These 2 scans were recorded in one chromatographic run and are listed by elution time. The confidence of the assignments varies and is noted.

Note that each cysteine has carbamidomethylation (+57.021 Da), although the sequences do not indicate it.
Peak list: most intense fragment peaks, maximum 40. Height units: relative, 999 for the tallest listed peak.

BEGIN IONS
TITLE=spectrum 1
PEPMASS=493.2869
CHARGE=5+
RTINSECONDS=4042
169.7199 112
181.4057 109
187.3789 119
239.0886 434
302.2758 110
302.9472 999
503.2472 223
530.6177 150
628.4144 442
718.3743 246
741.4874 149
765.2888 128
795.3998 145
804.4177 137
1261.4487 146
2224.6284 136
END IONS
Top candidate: LRTATLRHDADGQATLLNLLLR via the M+1 peak
Est. probability: 0.60
Peak identities: 628.41 = y5, 718.37 = b13 2+, 741.49 = y6, 795.40 = b15-H2O 2+, 804.42 = b15 2+

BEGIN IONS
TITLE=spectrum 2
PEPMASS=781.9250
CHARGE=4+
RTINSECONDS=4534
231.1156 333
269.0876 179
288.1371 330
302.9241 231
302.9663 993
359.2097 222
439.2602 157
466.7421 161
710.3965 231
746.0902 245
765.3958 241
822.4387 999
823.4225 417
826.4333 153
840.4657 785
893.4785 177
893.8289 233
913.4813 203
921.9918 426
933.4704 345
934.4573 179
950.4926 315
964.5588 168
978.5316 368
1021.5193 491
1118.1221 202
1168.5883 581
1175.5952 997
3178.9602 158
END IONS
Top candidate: KKIPDATPLLDASSLEYLFAQGQYDLVK via the M+1 peak
Est. probability: 0.60
Peak identities: 466.74 = y8-H2O 2+, 710.40 = b14-H2O 2+, 822.44 = y7, 840.47 = b16 2+, 913.48 = b17-NH3 2+, 921.99 = b17 2+, 933.47 = y8-NH3, 950.49 = y8, 978.53 = b18 2+, 1021.52 = y9, 1168.59 = y10

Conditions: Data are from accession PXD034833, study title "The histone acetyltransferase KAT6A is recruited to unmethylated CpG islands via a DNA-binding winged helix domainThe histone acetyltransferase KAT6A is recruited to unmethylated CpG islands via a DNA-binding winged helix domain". Biological source: Homo sapiens. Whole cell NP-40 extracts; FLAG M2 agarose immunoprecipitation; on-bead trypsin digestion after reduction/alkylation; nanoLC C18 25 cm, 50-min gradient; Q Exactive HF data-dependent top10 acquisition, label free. Sample conditions: strain: HEK293; material: cells; extract: FLAG immunoprecipitation. For digestion, trypsin was used. Fragmentation: HCD; instrument: Q Exactive HF.